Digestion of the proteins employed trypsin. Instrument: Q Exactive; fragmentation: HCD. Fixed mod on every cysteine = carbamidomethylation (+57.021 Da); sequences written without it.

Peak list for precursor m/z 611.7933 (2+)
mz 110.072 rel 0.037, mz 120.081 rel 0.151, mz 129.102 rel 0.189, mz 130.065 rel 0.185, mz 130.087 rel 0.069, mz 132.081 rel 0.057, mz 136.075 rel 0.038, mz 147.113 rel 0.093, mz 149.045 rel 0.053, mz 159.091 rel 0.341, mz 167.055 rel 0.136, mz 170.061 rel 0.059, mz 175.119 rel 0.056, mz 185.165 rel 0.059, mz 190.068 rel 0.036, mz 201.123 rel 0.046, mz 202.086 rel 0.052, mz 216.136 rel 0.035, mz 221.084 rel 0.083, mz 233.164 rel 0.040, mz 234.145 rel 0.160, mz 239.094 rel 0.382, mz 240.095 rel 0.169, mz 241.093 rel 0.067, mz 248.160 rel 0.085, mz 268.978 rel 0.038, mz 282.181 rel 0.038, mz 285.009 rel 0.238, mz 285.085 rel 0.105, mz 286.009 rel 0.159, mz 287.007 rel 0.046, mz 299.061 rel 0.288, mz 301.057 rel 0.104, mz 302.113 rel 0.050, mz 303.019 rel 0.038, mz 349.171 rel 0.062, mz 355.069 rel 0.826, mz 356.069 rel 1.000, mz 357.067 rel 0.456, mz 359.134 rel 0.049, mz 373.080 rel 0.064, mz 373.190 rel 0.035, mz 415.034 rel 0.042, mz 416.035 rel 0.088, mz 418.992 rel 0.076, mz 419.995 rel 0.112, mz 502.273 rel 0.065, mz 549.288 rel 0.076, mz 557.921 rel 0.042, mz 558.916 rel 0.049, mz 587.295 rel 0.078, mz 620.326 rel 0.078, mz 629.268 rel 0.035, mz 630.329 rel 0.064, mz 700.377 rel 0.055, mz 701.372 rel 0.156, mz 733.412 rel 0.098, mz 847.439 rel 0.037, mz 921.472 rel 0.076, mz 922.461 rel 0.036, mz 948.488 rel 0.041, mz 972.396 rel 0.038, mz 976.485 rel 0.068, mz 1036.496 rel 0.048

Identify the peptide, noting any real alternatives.
1. WDGMLASLDSK - 0.99

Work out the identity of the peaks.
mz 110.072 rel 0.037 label ?, mz 120.081 rel 0.151 label ?, mz 129.102 rel 0.189 label y1-H2O, mz 130.065 rel 0.185 label ?, mz 130.087 rel 0.069 label y1-NH3, mz 132.081 rel 0.057 label ?, mz 136.075 rel 0.038 label ?, mz 147.113 rel 0.093 label y1, mz 149.045 rel 0.053 label ?, mz 159.091 rel 0.341 label imm W, mz 167.055 rel 0.136 label ?, mz 170.061 rel 0.059 label ?, mz 175.119 rel 0.056 label ?, mz 185.165 rel 0.059 label ?, mz 190.068 rel 0.036 label ?, mz 201.123 rel 0.046 label ?, mz 202.086 rel 0.052 label ?, mz 216.136 rel 0.035 label y2-H2O, mz 221.084 rel 0.083 label ?, mz 233.164 rel 0.040 label ?, mz 234.145 rel 0.160 label y2, mz 239.094 rel 0.382 label ?, mz 240.095 rel 0.169 label ?, mz 241.093 rel 0.067 label ?, mz 248.160 rel 0.085 label ?, mz 268.978 rel 0.038 label ?, mz 282.181 rel 0.038 label ?, mz 285.009 rel 0.238 label ?, mz 285.085 rel 0.105 label ?, mz 286.009 rel 0.159 label ?, mz 287.007 rel 0.046 label ?, mz 299.061 rel 0.288 label ?, mz 301.057 rel 0.104 label ?, mz 302.113 rel 0.050 label b2, mz 303.019 rel 0.038 label ?, mz 349.171 rel 0.062 label y3, mz 355.069 rel 0.826 label ?, mz 356.069 rel 1.000 label ?, mz 357.067 rel 0.456 label ?, mz 359.134 rel 0.049 label b3, mz 373.080 rel 0.064 label ?, mz 373.190 rel 0.035 label ?, mz 415.034 rel 0.042 label ?, mz 416.035 rel 0.088 label ?, mz 418.992 rel 0.076 label ?, mz 419.995 rel 0.112 label ?, mz 502.273 rel 0.065 label ?, mz 549.288 rel 0.076 label y5, mz 557.921 rel 0.042 label ?, mz 558.916 rel 0.049 label ?, mz 587.295 rel 0.078 label ?, mz 620.326 rel 0.078 label y6, mz 629.268 rel 0.035 label ?, mz 630.329 rel 0.064 label ?, mz 700.377 rel 0.055 label ?, mz 701.372 rel 0.156 label ?, mz 733.412 rel 0.098 label y7, mz 847.439 rel 0.037 label ?, mz 921.472 rel 0.076 label y9, mz 922.461 rel 0.036 label ?, mz 948.488 rel 0.041 label ?, mz 972.396 rel 0.038 label ?, mz 976.485 rel 0.068 label ?, mz 1036.496 rel 0.048 label y10